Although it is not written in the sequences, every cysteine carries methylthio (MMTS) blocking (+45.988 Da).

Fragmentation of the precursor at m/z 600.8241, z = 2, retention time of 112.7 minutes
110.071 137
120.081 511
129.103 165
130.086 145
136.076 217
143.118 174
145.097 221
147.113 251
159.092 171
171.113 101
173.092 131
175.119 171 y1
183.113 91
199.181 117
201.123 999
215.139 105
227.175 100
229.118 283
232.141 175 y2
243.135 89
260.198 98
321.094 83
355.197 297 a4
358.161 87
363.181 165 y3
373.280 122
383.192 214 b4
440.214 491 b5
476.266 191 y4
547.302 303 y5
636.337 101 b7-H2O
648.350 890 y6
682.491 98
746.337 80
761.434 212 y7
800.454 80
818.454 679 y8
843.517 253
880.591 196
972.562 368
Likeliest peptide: [Gln->pyro-Glu]-QTGLGLTALMGR
Match confidence: almost certain, 99%
PTMs: cyclisation to pyroglutamate on the N-terminus
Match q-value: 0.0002
Source protein: Solute carrier family 22 member 7 (Slc22a7, Q5RLM2)
Residues: 461-472
Neutral mass: 1199.634 Da

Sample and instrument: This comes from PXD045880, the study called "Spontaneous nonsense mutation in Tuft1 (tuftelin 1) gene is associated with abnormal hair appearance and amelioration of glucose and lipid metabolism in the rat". The origin of the sample is Rattus norvegicus. Liver powder solubilised in 1% SDS, reduced with TCEP, alkylated with MMTS, SP4 cleanup, Lys-C/trypsin digestion, C18 desalting; 50 cm C18 nanoLC, 120 min gradient, Orbitrap Exploris 480 DDA with FAIMS (-40/-60 V). Sample conditions: strain: BXH6 recombinant inbred; material: liver; genotype: wild type. Proteins were subjected to digestion with trypsin. Peptides were fragmented with HCD and the spectra were recorded on Orbitrap Exploris 480.